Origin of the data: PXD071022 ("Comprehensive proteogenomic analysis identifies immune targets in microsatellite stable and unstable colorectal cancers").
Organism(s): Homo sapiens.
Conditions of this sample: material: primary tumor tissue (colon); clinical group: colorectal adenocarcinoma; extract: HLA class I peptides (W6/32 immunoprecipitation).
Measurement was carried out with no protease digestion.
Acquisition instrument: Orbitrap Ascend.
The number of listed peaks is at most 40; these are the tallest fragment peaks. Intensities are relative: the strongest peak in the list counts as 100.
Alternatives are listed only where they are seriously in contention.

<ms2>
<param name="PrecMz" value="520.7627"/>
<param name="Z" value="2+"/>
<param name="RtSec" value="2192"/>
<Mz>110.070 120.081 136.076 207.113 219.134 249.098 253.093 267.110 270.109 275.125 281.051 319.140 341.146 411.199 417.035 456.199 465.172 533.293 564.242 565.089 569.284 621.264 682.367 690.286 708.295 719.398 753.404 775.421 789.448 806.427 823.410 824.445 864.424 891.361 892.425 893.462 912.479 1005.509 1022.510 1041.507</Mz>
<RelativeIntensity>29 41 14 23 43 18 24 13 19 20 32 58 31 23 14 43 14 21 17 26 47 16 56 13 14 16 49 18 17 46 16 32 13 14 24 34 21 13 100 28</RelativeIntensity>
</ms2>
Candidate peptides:
1. ESAALIHHY, confident
Chemical formula: C47H69N13O14
Calculated monoisotopic mass: 1039.5087 Da
Mass error: +2.1 ppm
Explained intensity: 37%
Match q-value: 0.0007
Labelled peaks: 319.14 y2; 682.37 y5; 753.40 y6; 569.28 y4; 456.20 y3; 893.46 y8-18; 824.45 y7; 341.15 b4-18; 110.07 imm H; 270.11 b3-18; 136.08 imm Y